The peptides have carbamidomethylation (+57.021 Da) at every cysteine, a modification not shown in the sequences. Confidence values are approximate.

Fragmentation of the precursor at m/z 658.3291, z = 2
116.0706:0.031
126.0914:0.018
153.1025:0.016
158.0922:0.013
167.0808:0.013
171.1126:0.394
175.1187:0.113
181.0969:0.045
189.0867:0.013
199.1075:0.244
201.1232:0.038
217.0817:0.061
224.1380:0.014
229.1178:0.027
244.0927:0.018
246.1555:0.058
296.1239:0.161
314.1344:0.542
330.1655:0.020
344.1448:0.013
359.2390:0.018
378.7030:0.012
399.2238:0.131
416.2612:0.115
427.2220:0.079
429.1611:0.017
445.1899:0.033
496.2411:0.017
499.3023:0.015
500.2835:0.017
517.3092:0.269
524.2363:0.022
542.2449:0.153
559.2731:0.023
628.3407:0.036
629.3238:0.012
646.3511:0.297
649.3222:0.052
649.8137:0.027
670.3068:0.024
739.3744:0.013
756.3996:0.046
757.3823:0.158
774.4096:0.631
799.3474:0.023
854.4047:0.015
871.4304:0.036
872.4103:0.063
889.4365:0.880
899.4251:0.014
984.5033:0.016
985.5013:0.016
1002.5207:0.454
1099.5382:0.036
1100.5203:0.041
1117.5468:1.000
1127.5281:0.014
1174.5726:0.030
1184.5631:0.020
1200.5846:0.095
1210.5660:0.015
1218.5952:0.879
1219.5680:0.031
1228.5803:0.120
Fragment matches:
158.0922,y(1)-NH3
171.1126,a(2)
175.1187,y(1)
181.0969,b(2)-H2O
189.0867,internal-TD-CO
199.1075,b(2)
201.1232,internal-DL-CO
217.0817,internal-TD
229.1178,internal-DL
244.0927,internal-DQ
246.1555,y(2)
296.1239,b(3)-H2O
314.1344,b(3)
330.1655,internal-TDL
344.1448,internal-DLD
359.2390,y(3)
378.7030,y(7)-H2O^2+
399.2238,a(4)
416.2612,y(4)
427.2220,b(4)
445.1899,internal-TDLD
499.3023,y(5)-H2O
500.2835,y(5)-NH3
517.3092,y(5)
524.2363,b(5)-H2O
542.2449,b(5)
559.2731,y(10)^2+
628.3407,y(6)-H2O
629.3238,y(6)-NH3
646.3511,y(6)
649.3222,p-H2O^2+
649.8137,p-NH3^2+
670.3068,b(6)
756.3996,y(7)-H2O
757.3823,y(7)-NH3
774.4096,y(7)
799.3474,b(7)
871.4304,y(8)-H2O
872.4103,y(8)-NH3
889.4365,y(8)
984.5033,y(9)-H2O
985.5013,y(9)-NH3
1002.5207,y(9)
1099.5382,y(10)-H2O
1100.5203,y(10)-NH3
1117.5468,y(10)
1200.5846,y(11)-H2O
1218.5952,y(11)
Interpretation: PTDLDQETGLAR
Confidence in the match: almost certain, 99%
Formula: C54H90N16O22 | Matched intensity: 95% | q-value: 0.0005 | Protein match: Cytochrome c oxidase subunit 4, mitochondrial (COX4, P04037) | Organism: Saccharomyces cerevisiae | Precursor neutral mass: 1314.644 Da | Residues whose order the peaks leave open: none

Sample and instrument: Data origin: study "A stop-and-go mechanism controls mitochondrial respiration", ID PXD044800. Taxonomy: Saccharomyces cerevisiae. Experimental condition: material: mitochondria. The protease used was trypsin. Tandem mass spectra were obtained on Orbitrap Exploris 480.